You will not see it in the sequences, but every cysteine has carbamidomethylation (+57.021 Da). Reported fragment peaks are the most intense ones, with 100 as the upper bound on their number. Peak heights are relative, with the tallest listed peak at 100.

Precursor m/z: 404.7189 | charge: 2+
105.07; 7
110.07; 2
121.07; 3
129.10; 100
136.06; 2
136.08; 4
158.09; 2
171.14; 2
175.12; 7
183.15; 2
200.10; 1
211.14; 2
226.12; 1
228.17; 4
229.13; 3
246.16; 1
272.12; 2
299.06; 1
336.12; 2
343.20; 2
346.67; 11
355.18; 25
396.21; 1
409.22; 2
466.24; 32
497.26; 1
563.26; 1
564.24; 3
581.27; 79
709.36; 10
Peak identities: 175.12 -> y1 +R; 246.16 -> y2 +A; 409.22 -> y3 +Y; 466.24 -> y4 +G; 581.27 -> y5 +D; 709.36 -> y6 +K; 355.18 -> y6²⁺; 228.17 -> b2 +VK; 343.20 -> b3 +D; 158.09 -> y1-NH3; 229.13 -> y2-NH3; 563.26 -> y5-H2O; 564.24 -> y5-NH3; 346.67 -> y6-NH3²⁺; 211.14 -> b2-NH3; 396.21 -> precursor-NH3²⁺; 336.12 -> internal-DGY; 136.08 -> imm Y
Potential peptides:
#1 VKDGYAR 0.99
PTMs: none | Error: -0.8 ppm | Explained intensity: 61% | Bond coverage: 6 of 6 | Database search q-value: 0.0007 | Species: Burkholderia thailandensis | Measured neutral mass: 807.423 Da

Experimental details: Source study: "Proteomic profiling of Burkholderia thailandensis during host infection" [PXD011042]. The study covers Homo sapiens and Burkholderia thailandensis. The study applies BONCAT labelling (azidonorleucine incorporated through an engineered methionyl-tRNA synthetase, then biotin click chemistry and streptavidin enrichment) to Burkholderia thailandensis. It profiles the bacterial proteome during infection of A549 human lung epithelial cells and compares it with bacterial monoculture in LB. Input lysates and enriched eluates were analysed, with three biological replicates per condition for the quantitative comparison. Enzymatic digestion was performed using trypsin. The experiment used Q Exactive as its mass spectrometer.